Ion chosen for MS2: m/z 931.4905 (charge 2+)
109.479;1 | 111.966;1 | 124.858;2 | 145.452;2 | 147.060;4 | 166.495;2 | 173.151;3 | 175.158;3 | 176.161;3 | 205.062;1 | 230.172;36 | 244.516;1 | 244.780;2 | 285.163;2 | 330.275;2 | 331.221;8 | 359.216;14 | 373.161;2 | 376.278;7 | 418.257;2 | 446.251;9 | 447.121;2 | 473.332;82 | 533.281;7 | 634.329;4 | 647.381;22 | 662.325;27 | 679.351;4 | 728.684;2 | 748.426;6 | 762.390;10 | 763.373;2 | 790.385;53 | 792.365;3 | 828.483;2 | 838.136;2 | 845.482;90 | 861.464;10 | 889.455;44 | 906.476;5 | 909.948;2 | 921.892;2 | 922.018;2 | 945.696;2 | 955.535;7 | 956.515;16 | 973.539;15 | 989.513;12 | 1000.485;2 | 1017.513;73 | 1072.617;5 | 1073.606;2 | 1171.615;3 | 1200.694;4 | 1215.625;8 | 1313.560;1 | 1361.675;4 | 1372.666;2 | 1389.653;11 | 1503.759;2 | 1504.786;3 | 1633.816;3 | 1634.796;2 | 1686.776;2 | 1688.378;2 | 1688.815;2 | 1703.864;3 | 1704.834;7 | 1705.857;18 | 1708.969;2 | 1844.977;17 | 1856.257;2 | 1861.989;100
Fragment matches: whole tag = 230.172 | a1 = 331.221 | b1 = 359.216 | y1 = 376.278 | a2 = 418.257 | b2 = 446.251 | y2 = 473.332 | b3 = 533.281 | a4 = 634.329 | y3 = 647.381 | b4 = 662.325 | y4 = 748.426 | a5 = 762.390 | b5 = 790.385 | y5 = 845.482 | a6 = 861.464 | b6 = 889.455 | y6-18 = 955.535 | y6-17 = 956.515 | y6 = 973.539 | a7 = 989.513 | b7-17 = 1000.485 | b7 = 1017.513 | y7 = 1072.617 | b9 = 1215.625 | a10 = 1361.675 | b10 = 1389.653 | p = 1861.989
Match: [+229.1629]-ESSEQVQPTC[+71.0371]PK[+229.1629]
P(correct): 0.99
Other contenders: none close
Mods: a TMT 6/10/11-plex tag on the N-terminus, propionamide on C10 and a TMT 6/10/11-plex tag on K12; Molecular formula: C73[13C]8H134N18[15N]2O27S; Monoisotopic mass: 1860.9657 Da; Precursor error: +0.4 ppm; Intensity explained: 83%; Bonds covered: 11 of 11; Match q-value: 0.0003; Protein's organism: Mus musculus; Neutral mass: 1860.966 Da; Stretches of unproven order: none

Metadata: The sample under study is from Mus musculus. The protease here was trypsin. MS used: LTQ Orbitrap Velos. These are deconvoluted peaks, so an ion of higher charge, the precursor included, can appear at its 1+ m/z.